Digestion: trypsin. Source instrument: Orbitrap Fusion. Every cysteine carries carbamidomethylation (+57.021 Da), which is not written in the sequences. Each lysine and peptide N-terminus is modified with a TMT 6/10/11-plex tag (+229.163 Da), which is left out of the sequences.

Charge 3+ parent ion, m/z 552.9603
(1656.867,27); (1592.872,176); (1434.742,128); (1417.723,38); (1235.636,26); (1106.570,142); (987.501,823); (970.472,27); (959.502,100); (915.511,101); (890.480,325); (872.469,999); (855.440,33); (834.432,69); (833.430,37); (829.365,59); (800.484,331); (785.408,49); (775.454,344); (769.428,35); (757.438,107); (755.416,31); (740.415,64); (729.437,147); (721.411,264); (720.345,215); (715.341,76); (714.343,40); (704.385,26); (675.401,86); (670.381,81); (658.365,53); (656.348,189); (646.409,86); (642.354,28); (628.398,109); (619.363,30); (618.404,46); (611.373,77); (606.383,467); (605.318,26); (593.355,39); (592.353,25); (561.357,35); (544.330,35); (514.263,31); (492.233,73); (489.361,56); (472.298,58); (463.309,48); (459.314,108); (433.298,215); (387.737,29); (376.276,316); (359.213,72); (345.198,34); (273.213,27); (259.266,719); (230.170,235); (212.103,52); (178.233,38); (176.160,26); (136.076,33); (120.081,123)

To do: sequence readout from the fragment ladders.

From precursor m/z 552.9603 and charge 3+, the neutral mass comes to 1655.859 Da.

y series, C-terminal residue first, counted from water plus a proton (19.018):
y1 376.276: +357.258 = K(+229.16)
y3 670.381: +294.105 = a gap, perhaps F + M(+15.99), or M + Y
y4 785.408: +115.027 = a mass that would fit D
Final y -> MH+: 871.46 = a gap, not read here

b-ion series, N-terminus onward, starting at 1.007 (a proton):
b1 359.213: +358.206 = E with the terminal +229.16
b2 472.298: +113.085 = L/I
b3 628.398: +156.100 = R
b4 757.438: +129.040 = E
b5 872.469: +115.031 = a mass that would fit D
b6 987.501: +115.032 = a mass that would fit D
Subtract the last b ion from the whole peptide (MH+, less water): 651.35 = a gap, not read here

The steps fix ELRE(115.031 Da)(115.032 Da)(294.105 Da)K, where a mass stands for residues that they leave open. Read L as L or I.

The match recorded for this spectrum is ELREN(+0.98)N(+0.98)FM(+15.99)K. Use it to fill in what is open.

N(+0.98) weighs 115.027, for the gap of 115.031.
N(+0.98) weighs 115.027, for the gap of 115.032.
FM(+15.99) weighs 294.104, for the gap of 294.105.
Its calculated mass is 1655.859 Da, and the precursor gives 1655.859.

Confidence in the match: 99%
What each peak is:
| m/z | ion |
|---|---|
| 376.276 | y1 |
| 670.381 | y3 |
| 785.408 | y4 |
| 359.213 | b1 |
| 472.298 | b2 |
| 628.398 | b3 |
| 757.438 | b4 |
| 872.469 | b5 |
| 987.501 | b6 |
| 459.314 | y2-CH4SO |
| 606.383 | y3-CH4SO |
| 721.411 | y4-CH4SO |
| 611.373 | b3-NH3 |
| 740.415 | b4-NH3 |
| 855.440 | b5-NH3 |
| 970.472 | b6-NH3 |
| 959.502 | a6 |
| 1656.867 | precursor |
| 514.263 | int(LREN(+0.98)) |
| 120.081 | F immonium |
| 230.170 | intact tag |